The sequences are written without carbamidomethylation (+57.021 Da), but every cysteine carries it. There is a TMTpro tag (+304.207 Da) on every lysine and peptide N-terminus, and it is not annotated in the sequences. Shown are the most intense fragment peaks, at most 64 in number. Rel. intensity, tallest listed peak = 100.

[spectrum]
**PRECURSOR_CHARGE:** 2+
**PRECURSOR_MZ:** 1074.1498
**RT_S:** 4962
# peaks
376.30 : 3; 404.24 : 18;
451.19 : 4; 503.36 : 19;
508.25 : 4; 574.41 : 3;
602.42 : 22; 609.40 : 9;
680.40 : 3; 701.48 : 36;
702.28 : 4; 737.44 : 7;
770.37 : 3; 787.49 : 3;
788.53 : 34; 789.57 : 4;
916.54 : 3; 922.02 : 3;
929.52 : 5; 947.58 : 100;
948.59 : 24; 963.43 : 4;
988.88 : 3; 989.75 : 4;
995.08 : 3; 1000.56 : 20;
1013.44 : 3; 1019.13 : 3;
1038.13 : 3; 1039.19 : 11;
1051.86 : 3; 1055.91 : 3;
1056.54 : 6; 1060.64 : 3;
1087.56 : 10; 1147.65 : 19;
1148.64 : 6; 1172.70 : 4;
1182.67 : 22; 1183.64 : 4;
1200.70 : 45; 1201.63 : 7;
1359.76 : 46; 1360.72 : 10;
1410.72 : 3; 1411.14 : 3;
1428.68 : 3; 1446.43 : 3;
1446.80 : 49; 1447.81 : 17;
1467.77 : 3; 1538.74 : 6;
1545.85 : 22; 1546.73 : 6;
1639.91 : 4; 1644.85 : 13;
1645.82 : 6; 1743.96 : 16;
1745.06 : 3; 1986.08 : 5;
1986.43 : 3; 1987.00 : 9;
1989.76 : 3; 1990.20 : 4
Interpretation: VVVVSPDSIPLGATGK
Confidence: high, 99%
Mass error: -0.4 ppm; Backbone bonds with an ion: 13 of 15; From protein: Long-chain-fatty-acid--CoA ligase (KY5_6717, A0A291QJX0); Residues: 507-522
Annotation:
| m/z | ion |
|---|---|
| 947.58 | y7 |
| 1446.80 | y12 |
| 1359.76 | y11 |
| 1200.70 | b9 |
| 701.48 | b4 |
| 788.53 | b5 |
| 948.59 | y7+i |
| 602.42 | b3 |
| 1182.67 | b9-18 |
| 1545.85 | y13 |
| 1000.56 | b7 |
| 503.36 | b2 |
| 1147.65 | y9 |
| 404.24 | b1 |
| 1447.81 | y12+i |
| 1743.96 | y15 |
| 1644.85 | y14 |
| 1360.72 | y11+i |
| 1087.56 | b8 |
| 609.40 | y3 |
| 737.44 | y5 |
| 1201.63 | b9+i |
| 1546.73 | y13+i |
| 1645.82 | y14+i |
| 1148.64 | y9+i |
| 929.52 | y7-18 |
| 789.57 | b5+i |
| 451.19 | y1 |
| 1183.64 | b9-18+i |
| 508.25 | y2 |
| 1639.91 | b14 |
| 1172.70 | a9 |
| 702.28 | b4+i |
| 574.41 | a3 |
| 680.40 | y4 |
| 1410.72 | b11 |
| 1060.64 | y8 |
| 376.30 | a1 |
| 1745.06 | y15+i |
| 1467.77 | b12 |
| 770.37 | b5-18 |

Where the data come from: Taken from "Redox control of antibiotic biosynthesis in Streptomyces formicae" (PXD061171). The specimen is from Streptomyces formicae. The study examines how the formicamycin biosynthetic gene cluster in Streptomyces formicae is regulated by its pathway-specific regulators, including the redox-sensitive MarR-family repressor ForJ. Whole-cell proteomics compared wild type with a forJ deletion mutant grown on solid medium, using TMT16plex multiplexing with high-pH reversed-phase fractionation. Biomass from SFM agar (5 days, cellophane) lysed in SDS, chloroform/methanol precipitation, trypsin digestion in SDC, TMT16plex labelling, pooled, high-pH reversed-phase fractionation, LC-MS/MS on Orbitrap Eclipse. The sample: material: whole-cell biomass; medium: SFM agar; time: 5 days growth. Digestion: trypsin. Tandem mass spectra were obtained on Orbitrap Eclipse by means of CID fragmentation. Fragment masses are of low resolution, good to about 0.5 m/z.